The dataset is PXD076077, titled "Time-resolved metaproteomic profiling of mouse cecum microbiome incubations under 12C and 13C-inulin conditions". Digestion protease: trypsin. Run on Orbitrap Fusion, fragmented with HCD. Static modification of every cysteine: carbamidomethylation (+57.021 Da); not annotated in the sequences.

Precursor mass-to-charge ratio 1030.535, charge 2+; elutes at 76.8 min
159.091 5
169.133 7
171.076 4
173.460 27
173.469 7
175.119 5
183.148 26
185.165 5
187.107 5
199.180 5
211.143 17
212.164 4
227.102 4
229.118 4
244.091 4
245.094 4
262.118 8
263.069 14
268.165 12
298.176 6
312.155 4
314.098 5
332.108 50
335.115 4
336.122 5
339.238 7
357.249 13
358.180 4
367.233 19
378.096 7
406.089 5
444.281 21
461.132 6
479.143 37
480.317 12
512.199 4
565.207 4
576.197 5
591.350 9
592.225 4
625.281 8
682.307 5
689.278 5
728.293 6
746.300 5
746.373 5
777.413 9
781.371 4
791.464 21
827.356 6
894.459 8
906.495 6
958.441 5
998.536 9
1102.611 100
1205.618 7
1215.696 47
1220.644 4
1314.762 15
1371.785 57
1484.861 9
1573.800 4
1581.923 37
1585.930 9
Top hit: TDDM(ox)PIGVIPVDSLFSPIK
Chance of being right: 0.99
Modified residues: oxidation on M4 | Intensity explained: 80% | Bond coverage: 12 of 18 | Residues the ladder does not order: T1-D3, P10-V11, S13-L14, P17-K19
Marked peaks:
159.091 5 n/a
169.133 7 n/a
171.076 4 n/a
173.460 27 n/a
173.469 7 n/a
175.119 5 n/a
183.148 26 internal PI-CO
185.165 5 n/a
187.107 5 n/a
199.180 5 n/a
211.143 17 internal PI
212.164 4 n/a
227.102 4 n/a
229.118 4 n/a
244.091 4 n/a
245.094 4 internal M(ox)P
262.118 8 n/a
263.069 14 internal DM(ox)
268.165 12 internal PIG
298.176 6 internal SPI
312.155 4 internal PVD
314.098 5 b3-H2O
332.108 50 b3
335.115 4 n/a
336.122 5 n/a
339.238 7 y3-H2O
357.249 13 y3
358.180 4 internal M(ox)PI
367.233 19 internal PIGV
378.096 7 internal DDM(ox)
406.089 5 n/a
444.281 21 y4
461.132 6 b4-H2O
479.143 37 b4
480.317 12 internal PIGVI
512.199 4 b5-CH4SO
565.207 4 n/a
576.197 5 b5
591.350 9 y5
592.225 4 n/a
625.281 8 b6-CH4SO
682.307 5 b7-CH4SO
689.278 5 b6
728.293 6 b7-H2O
746.300 5 b7
746.373 5 n/a
777.413 9 n/a
781.371 4 b8-CH4SO
791.464 21 y7
827.356 6 b8-H2O
894.459 8 b9-CH4SO
906.495 6 y8
958.441 5 n/a
998.536 9 prec-CH4SO^2+
1102.611 100 y10
1205.618 7 n/a
1215.696 47 y11
1220.644 4 n/a
1314.762 15 y12
1371.785 57 y13
1484.861 9 y14
1573.800 4 n/a
1581.923 37 y15
1585.930 9 n/a